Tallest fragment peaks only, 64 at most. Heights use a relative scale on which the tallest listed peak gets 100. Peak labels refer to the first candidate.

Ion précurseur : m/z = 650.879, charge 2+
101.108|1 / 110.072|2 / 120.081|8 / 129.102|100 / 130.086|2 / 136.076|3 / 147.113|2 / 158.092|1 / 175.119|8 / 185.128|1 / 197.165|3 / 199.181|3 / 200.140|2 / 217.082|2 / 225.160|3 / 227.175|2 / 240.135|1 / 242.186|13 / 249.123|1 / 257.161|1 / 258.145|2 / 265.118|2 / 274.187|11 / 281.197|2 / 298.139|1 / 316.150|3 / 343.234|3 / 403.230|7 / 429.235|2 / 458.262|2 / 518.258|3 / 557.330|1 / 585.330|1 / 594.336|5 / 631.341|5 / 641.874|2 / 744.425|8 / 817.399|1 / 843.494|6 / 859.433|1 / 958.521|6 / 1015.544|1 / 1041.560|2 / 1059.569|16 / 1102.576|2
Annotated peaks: 101.108 -> imm(K); 158.092 -> y1-NH3; 175.119 -> y1; 199.181 -> int. LI-CO; 217.082 -> int. TD; 225.160 -> b2-NH3; 227.175 -> int. LI; 242.186 -> b2; 257.161 -> y2-NH3; 274.187 -> y2; 298.139 -> int. TDV-H2O; 316.150 -> int. TDV; 343.234 -> b3; 403.230 -> y3; 429.235 -> int. TDVL; 458.262 -> b4; 518.258 -> y4; 557.330 -> b5; 585.330 -> y10-H2O^2; 594.336 -> y10^2; 631.341 -> y5; 641.874 -> p-H2O^2; 744.425 -> y6; 843.494 -> y7; 958.521 -> y8; 1041.560 -> y9-H2O; 1059.569 -> y9
Best candidate: LKTDVLIDEVR - 0.99
Mods: none
Elemental formula: C57H101N15O19
Order not fixed by the main ion series: none

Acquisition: The biological material was derived from Vibrio anguillarum. Digestion enzyme: trypsin. Spectra were recorded on Q Exactive using HCD fragmentation.